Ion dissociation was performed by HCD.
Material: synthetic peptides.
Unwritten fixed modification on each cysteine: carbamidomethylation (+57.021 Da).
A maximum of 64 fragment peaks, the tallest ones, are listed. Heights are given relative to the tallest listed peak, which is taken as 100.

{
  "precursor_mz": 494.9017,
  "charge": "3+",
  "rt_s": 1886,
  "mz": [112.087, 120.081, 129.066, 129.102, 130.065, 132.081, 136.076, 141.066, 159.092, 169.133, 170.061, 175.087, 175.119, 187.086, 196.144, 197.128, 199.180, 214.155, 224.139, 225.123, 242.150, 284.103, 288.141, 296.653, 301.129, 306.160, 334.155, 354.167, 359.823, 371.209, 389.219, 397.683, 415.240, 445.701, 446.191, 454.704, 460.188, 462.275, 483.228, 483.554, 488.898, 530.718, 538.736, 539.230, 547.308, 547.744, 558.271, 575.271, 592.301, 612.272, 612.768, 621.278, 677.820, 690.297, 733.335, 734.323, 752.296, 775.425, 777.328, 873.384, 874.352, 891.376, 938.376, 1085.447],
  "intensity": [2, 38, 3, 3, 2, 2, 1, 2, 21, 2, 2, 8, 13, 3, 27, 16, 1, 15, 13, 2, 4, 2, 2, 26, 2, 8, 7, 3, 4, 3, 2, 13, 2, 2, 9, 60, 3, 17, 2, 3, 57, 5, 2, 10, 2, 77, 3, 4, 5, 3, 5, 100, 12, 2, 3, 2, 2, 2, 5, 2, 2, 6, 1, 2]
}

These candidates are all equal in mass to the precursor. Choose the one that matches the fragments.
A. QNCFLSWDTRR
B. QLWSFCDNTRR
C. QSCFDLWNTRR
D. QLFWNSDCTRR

D, namely QLFWNSDCTRR.

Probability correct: 0.99
Ion assignments: y(1) at 175.119; y(4) at 592.301; y(4)++ at 296.653; y(5)++ at 354.167; y(6)++ at 397.683; y(7)++ at 454.704; y(8)++ at 547.744; y(9)++ at 621.278; y(10)++ at 677.820; b(2) at 242.150; b(3) at 389.219; y(3)-NH3 at 415.240; y(4)-NH3 at 575.271; y(4)-NH3++ at 288.141; y(5)-NH3 at 690.297; y(6)-NH3 at 777.328; y(7)-NH3 at 891.376; y(7)-H2O++ at 445.701; y(7)-NH3++ at 446.191; y(8)-H2O++ at 538.736; y(8)-NH3++ at 539.230; y(9)-H2O++ at 612.272; y(9)-NH3++ at 612.768; b(2)-H2O at 224.139; b(2)-NH3 at 225.123; b(3)-H2O at 371.209; b(4)-NH3 at 558.271; b(7)-H2O at 873.384; a(2) at 214.155; precursor-H2O+++ at 488.898; WN internal at 301.129; FW-CO internal at 306.160; FW internal at 334.155; imm. R-NH3 at 112.087; imm. F at 120.081; imm. W at 159.092